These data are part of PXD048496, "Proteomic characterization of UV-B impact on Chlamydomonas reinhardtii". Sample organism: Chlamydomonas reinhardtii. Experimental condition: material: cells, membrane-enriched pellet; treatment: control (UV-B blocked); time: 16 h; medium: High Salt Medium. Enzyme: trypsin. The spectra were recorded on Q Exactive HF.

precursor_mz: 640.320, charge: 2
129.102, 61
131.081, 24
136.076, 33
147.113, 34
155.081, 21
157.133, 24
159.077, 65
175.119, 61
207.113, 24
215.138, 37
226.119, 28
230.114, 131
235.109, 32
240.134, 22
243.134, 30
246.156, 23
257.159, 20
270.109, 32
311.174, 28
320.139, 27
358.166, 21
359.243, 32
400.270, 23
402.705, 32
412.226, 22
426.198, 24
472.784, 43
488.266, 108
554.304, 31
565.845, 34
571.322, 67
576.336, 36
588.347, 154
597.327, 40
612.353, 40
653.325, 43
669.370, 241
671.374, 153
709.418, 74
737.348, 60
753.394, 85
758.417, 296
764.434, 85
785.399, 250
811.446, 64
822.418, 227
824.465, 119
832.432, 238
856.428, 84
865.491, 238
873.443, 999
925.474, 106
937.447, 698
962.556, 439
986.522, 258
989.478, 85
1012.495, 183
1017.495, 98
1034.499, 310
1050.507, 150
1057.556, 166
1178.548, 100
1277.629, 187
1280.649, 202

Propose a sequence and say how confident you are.
SAALDSM(+15.99)TGALAR [99%]

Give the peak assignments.
873.443: y9-CH4SO | 937.447: y9 | 1034.499: b11 | 758.417: y8-CH4SO | 986.522: y10-CH4SO | 822.418: y8 | 588.347: y6 | 1050.507: y10 | 230.114: b3 | 571.322: y6-NH3 | 159.077: b2 | 175.119: y1 | 359.243: y3 | 402.705: y8-H2O++ | 131.081: a2 | 246.156: y2

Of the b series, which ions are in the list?
b2, b3 and b11.